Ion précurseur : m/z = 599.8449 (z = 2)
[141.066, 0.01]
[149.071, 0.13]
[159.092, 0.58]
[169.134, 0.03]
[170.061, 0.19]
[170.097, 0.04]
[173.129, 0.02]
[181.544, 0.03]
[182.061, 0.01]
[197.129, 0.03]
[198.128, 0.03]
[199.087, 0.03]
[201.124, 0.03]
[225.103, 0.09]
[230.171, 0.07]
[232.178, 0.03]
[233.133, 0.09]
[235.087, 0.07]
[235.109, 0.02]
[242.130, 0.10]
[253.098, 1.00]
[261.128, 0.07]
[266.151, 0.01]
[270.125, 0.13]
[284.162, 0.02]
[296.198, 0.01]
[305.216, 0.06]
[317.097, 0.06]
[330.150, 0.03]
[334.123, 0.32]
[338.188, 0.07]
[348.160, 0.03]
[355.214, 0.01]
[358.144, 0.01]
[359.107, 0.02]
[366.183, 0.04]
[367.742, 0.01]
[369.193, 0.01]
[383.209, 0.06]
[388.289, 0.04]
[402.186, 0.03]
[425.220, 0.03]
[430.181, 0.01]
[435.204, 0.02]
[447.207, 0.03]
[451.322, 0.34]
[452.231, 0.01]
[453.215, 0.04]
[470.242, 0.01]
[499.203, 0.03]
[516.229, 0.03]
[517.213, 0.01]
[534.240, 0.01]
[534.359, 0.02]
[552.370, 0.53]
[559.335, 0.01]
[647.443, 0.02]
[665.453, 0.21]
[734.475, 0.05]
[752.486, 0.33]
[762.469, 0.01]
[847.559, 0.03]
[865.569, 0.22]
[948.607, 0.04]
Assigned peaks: 159.092 is Imm-W, 173.129 is internal LS-CO, 201.124 is internal LS, 233.133 is internal M[+15.9949]L-CO, 261.128 is internal M[+15.9949]L, 270.125 is b2-CH4SO, 305.216 is cleaved tag, 330.150 is internal M[+15.9949]LS-H2O, 334.123 is b2, 348.160 is internal M[+15.9949]LS, 367.742 is y4-H2O 2+, 383.209 is b3-CH4SO, 447.207 is b3, 451.322 is y1, 470.242 is b4-CH4SO, 516.229 is b4-H2O, 534.240 is b4, 534.359 is y2-H2O, 552.370 is y2, 647.443 is y3-H2O, 665.453 is y3, 734.475 is y4-H2O, 752.486 is y4, 847.559 is y5-H2O, 865.569 is y5, 948.607 is y6-CH4SO
Likeliest peptide: WM[+15.9949]LSLTK[+304.2071]
Confidence: 0.99
Modified residues: oxidation on M2 and a TMTpro tag on K7
Error: +0.0 ppm
Taxon: Mus musculus
Measured neutral mass: 1197.675 Da
Residues the ladder does not order: W1-M2

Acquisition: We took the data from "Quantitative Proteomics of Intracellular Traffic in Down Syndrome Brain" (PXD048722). Sample origin: Mus musculus. Conditions of this sample: strain: Ts65Dn x B6C3F1 offspring; material: cerebral cortex synaptic fraction; extract: Triton-insoluble synaptic fraction. Digestion enzyme: trypsin. Measured on Orbitrap Fusion.